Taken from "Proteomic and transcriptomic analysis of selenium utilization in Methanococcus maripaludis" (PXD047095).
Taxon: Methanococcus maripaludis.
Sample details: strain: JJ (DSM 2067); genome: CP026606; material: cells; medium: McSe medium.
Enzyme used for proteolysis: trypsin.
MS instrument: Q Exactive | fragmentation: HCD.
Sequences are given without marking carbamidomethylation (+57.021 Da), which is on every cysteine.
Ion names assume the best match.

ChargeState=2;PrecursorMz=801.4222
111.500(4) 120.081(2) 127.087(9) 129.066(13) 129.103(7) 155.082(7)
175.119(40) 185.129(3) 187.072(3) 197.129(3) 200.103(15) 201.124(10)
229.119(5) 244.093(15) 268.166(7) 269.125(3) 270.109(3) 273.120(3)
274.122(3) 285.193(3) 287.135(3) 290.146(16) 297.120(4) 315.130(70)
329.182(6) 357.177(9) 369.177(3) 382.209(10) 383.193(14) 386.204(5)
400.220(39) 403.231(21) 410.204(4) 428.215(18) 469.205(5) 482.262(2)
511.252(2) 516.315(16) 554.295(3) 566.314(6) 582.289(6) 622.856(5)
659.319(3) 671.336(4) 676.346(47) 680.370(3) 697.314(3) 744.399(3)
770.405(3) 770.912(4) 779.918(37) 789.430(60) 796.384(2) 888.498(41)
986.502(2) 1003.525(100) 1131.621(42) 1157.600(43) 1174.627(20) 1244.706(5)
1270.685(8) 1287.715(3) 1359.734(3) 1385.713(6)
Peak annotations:
175.12 → y1+ +R
290.15 → y2+ +D
403.23 → y3+ +I
516.32 → y4+ +I
676.35 → y5+ +C
789.43 → y6+ +L
888.50 → y7+ +V
1003.53 → y8+ +D
1174.63 → y9+ +K[Carbamyl]
1287.72 → y10+ +I
129.07 → b2+ +AG
200.10 → b3+ +A
315.13 → b4+ +D
428.22 → b5+ +I
273.12 → y2-NH3+
386.20 → y3-NH3+
659.32 → y5-NH3+
986.50 → y8-NH3+
1157.60 → y9-NH3+
1270.69 → y10-NH3+
1385.71 → y11-NH3+
297.12 → b4-H2O+
410.20 → b5-H2O+
582.29 → b6-NH3+
697.31 → b7-NH3+
796.38 → b8-NH3+
287.14 → a4+
400.22 → a5+
187.07 → internal AD
201.12 → internal DI-CO
229.12 → internal DI
244.09 → internal GAD
274.12 → internal LC
285.19 → internal IK[Carbamyl]
357.18 → internal GADI
Likeliest peptide: AGADIK[Carbamyl]DVLCIIDR
Certainty: strong, 90%
Modifications: carbamylation on K6
Formula: C67H116N20O23S
Error: +3.5 ppm
Backbone bonds with an ion: 12 of 13
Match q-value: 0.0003
Protein match: Hypoxanthine/guanine phosphoribosyltransferase (hpt, Q6M0X3)
Residues: 140-153